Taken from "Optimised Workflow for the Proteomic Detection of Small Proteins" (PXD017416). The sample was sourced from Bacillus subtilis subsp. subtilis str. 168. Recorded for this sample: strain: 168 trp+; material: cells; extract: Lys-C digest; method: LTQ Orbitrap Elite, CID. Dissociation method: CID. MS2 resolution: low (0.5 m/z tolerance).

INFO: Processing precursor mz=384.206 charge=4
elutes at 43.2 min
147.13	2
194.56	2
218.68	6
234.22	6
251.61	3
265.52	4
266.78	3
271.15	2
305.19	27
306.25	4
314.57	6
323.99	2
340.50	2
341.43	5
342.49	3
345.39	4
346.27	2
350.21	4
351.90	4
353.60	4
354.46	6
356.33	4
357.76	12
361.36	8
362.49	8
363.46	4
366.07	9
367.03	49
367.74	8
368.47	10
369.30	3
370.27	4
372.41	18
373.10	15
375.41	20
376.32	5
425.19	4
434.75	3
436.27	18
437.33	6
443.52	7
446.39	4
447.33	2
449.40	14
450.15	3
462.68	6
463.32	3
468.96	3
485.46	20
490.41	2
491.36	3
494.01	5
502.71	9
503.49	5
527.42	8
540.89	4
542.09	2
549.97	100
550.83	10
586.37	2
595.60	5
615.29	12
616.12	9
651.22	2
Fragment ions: 147.13 [y1]; 234.22 [y2]; 305.19 [y3]; 436.27 [y4]; 368.47 [y7 2+]; 502.71 [y9 2+]; 449.40 [y12 3+]; 485.46 [b8 2+]; 549.97 [b9 2+]; 367.03 [b9 3+]; 615.29 [b10 2+ or a5]; 437.33 [y4 13C]
Assignment: (cam)-MRGQIRGLEMASK
Posterior probability: 0.75
Close rivals: none in contention
Neutral mass: 1532.795 Da